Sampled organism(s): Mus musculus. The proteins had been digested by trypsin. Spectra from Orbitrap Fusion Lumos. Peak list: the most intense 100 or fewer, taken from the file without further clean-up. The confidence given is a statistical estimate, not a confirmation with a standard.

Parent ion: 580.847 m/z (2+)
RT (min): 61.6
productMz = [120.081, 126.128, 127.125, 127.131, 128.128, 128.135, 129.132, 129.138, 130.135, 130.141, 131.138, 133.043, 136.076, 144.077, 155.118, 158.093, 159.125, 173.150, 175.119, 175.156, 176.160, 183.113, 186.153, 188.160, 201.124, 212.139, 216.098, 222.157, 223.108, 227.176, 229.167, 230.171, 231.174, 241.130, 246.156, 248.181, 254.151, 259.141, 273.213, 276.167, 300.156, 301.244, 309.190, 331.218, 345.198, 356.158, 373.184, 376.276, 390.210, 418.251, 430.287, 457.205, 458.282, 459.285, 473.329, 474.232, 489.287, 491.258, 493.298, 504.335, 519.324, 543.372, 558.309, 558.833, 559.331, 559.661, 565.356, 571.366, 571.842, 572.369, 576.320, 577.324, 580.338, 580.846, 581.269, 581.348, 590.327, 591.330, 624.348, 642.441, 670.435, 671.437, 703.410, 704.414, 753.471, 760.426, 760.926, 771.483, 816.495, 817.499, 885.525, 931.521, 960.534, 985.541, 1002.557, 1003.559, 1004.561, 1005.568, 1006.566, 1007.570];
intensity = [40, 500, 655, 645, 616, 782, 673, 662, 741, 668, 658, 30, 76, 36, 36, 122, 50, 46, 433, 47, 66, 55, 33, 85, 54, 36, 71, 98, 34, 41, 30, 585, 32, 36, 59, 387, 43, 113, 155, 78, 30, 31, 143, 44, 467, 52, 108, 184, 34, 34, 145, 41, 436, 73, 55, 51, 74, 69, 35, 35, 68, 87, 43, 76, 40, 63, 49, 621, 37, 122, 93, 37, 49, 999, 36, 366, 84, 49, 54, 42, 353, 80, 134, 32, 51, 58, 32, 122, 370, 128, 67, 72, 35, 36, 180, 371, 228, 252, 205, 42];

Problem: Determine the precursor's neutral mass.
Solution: Result 1159.679 Da; calc: (m/z − 1.00728) × 2.

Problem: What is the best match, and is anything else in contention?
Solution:
* (tmt)-DLLVTNTR: 0.99

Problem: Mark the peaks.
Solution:
| m/z | ion |
|---|---|
| 580.846 | precursor(2+) |
| 128.135 | reporter ion |
| 130.135 | reporter ion |
| 129.132 | reporter ion |
| 130.141 | reporter ion |
| 129.138 | reporter ion |
| 131.138 | reporter ion |
| 127.125 | reporter ion |
| 127.131 | reporter ion |
| 571.366 | b3 |
| 128.128 | reporter ion |
| 230.171 | cleaved tag |
| 126.128 | reporter ion |
| 345.198 | b1 |
| 458.282 | b2 |
| 175.119 | y1 |
| 816.495 | y7 |
| 581.348 | precursor(2+) 13C |
| 670.435 | b4 |
| 430.287 | a2 |
| 703.410 | y6 |
| 817.499 | y7 13C |
| 572.369 | b3 13C |
| 158.093 | y1-NH3 |
| 771.483 | b5 |
| 259.141 | y2-NH3 |
| 373.184 | y3-NH3 |
| 543.372 | a3 |
| 590.327 | y5 |
| 671.437 | b4 13C |
| 276.167 | y2 |
| 459.285 | b2 13C |
| 216.098 | TN internal |
| 491.258 | y4 |
| 885.525 | b6 |
| 183.113 | VT-H2O internal |
| 201.124 | VT internal |
| 753.471 | b5-H2O |
| 474.232 | y4-NH3 |
| 591.330 | y5 13C |
| 642.441 | a4 |
| 227.176 | LL internal |
| 571.842 | precursor-H2O(2+) |
| 390.210 | y3 |
| 231.174 | cleaved tag 13C |
| 704.414 | y6 13C |

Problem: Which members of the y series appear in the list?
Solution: y1, y2, y3, y4, y5, y6 and y7.